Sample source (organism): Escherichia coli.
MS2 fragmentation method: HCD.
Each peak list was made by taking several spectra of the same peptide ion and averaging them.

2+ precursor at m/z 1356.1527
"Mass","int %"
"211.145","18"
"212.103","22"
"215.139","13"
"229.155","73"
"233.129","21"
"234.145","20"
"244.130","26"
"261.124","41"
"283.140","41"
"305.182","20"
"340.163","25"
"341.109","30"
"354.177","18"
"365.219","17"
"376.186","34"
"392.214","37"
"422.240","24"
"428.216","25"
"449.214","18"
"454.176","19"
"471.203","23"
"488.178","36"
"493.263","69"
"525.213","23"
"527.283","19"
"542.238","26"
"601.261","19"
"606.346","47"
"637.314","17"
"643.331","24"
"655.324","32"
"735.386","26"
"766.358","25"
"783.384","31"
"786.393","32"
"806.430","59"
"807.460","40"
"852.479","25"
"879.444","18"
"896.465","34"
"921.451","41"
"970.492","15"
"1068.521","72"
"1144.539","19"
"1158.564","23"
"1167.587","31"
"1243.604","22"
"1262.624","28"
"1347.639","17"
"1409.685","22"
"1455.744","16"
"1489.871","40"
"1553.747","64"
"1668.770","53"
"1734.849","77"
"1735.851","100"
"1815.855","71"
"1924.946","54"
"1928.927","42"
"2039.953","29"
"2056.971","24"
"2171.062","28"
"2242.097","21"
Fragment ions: y2+ = 234.15, y3+ = 305.18, y4+ = 392.21, y5+ = 493.26, y6+ = 606.35, y7+ = 735.39, y8+ = 806.43, y9+ = 921.45, y10+ = 1068.52, y11+ = 1167.59, y13+ = 1409.69, y15+ = 1553.75, y16+ = 1668.77, y17+ = 1815.86, y18+ = 1928.93, y19+ = 2056.97, b5+ = 471.20, b6+ = 542.24, b7+ = 655.32, b8+ = 783.38, b9+ = 896.47, b11+ = 1158.56, y19-NH3+ = 2039.95, b5-NH3+ = 454.18, b6-NH3+ = 525.21, b7-H2O+ = 637.31, b8-NH3+ = 766.36, b9-NH3+ = 879.44, p-NH3++ = 1347.64, int GPG = 212.10, int IT = 215.14, int PGQ = 283.14, int GPGQ = 340.16, int PGQA = 354.18, int LFD = 376.19
Putative peptide: MGPGQALQLFDGSNQVFDAEITSASK, high
Mods: none | Formula: C117H183N31O41S | Calculated monoisotopic mass: 2710.2908 Da | From protein: Ribosomal RNA small subunit methyltransferase E (rsmE, P0AGL7) | Species: Escherichia coli